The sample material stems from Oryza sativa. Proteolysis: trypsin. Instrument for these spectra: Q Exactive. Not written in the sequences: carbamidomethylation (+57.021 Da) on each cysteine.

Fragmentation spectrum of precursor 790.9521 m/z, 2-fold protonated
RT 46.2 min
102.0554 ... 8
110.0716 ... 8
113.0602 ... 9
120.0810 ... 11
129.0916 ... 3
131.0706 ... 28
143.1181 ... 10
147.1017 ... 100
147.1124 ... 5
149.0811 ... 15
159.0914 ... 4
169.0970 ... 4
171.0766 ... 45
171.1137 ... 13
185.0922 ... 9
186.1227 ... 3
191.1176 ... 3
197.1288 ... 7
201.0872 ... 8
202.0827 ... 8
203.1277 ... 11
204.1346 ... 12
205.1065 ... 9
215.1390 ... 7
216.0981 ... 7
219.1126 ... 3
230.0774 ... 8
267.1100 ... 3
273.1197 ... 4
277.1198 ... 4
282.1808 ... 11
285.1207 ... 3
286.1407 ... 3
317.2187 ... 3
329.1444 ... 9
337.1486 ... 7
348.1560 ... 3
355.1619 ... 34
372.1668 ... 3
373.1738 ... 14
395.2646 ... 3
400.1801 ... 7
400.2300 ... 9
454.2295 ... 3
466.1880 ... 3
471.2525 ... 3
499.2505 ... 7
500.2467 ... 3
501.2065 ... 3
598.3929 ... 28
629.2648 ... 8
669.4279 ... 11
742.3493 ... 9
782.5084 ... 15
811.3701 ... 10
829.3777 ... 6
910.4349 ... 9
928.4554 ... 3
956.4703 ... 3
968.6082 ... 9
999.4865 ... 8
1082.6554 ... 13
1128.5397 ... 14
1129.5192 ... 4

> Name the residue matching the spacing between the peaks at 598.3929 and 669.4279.
It works out to 71.0350, which fits alanine (A) (residue mass 71.0371).

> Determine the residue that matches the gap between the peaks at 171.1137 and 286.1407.
With a residue mass of 115.0269, aspartate (D) matches the gap of 115.0270.

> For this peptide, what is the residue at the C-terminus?
K = lysine.

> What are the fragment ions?
ion	m/z
a2+	143.1181
y1+	147.1124
b2+	171.1137
y2-H2O+	186.1227
y2+	204.1346
internal IAP	282.1808
b3+	286.1407
y3+	317.2187
internal VDN	329.1444
internal PALI	395.2646
b4+	400.1801
a5+	471.2525
b5+	499.2505
y6+	598.3929
y7+	669.4279
y8+	782.5084
y10+	968.6082
y11+	1082.6554

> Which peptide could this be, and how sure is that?
AVDNVNSVIAPALIGK
Confidence in the match: 0.99

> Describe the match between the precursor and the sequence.
Compared with the calculated m/z (790.9540), the error amounts to -2.3 ppm.